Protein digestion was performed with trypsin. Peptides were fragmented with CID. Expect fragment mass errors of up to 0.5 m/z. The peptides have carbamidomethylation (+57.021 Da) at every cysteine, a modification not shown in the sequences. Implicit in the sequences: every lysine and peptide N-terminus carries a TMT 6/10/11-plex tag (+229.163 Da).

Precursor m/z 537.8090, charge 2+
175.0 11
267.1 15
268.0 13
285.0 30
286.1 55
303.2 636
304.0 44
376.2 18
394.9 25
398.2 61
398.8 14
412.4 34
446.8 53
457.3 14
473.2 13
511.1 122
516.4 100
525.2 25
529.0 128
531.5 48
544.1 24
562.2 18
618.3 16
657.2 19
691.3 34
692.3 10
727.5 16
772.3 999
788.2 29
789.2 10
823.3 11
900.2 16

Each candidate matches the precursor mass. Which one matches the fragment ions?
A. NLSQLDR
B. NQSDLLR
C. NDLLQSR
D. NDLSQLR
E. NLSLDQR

Answer: E
How many b and y ions does each candidate match? 6 for A, 3 for B, 2 for C, 2 for D and 9 for E.

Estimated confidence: good
Assignments:
285.0  y2-H2O+
286.1  y2-NH3+
303.2  y2+
516.4  a3+
529.0  p-H2O++
544.1  b3+
772.3  b5+